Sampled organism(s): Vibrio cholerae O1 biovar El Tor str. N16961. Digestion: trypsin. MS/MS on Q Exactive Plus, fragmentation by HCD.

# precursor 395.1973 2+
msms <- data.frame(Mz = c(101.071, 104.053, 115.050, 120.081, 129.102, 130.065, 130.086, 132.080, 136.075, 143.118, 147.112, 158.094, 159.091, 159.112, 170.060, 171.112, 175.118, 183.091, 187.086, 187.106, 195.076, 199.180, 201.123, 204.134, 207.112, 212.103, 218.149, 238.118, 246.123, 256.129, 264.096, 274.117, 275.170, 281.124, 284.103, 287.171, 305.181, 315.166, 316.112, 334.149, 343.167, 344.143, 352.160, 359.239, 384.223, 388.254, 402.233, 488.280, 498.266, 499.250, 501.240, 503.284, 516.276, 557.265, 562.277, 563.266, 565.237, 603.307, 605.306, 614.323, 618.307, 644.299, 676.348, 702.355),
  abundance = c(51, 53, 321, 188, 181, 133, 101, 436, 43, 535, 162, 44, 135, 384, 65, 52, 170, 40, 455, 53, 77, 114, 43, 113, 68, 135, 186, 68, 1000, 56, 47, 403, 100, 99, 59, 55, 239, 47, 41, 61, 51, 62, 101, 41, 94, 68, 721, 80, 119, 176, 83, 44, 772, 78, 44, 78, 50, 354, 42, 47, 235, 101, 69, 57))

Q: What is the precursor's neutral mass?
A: Subtract 1.00728 from the m/z and multiply the result by 2: 788.380 Da.

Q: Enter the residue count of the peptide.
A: Peptide length = 7 residues.

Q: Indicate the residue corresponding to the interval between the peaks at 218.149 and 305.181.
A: Gap: 87.032 | Match: serine (S) | Residue mass: 87.032

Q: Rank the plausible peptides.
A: SWNPSAK [99%]

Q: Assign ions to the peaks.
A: 129.102 [y1-H2O], 130.086 [y1-NH3], 147.112 [y1], 159.091 [W immonium], 201.123 [y2-NH3], 212.103 [internal-NP], 218.149 [y2], 238.118 [internal-PSA-H2O], 246.123 [a2], 256.129 [internal-PSA], 274.117 [b2], 287.171 [y3-H2O], 305.181 [y3], 343.167 [y6-NH3 2+], 384.223 [y4-H2O], 402.233 [y4], 498.266 [y5-H2O], 499.250 [y5-NH3], 516.276 [y5], 702.355 [y6]

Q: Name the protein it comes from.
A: Ubiquinol-cytochrome c reductase iron-sulfur subunit (VC_0573, Q9KUE8), residues 36 to 42.

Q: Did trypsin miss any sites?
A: Missed cleavages: none.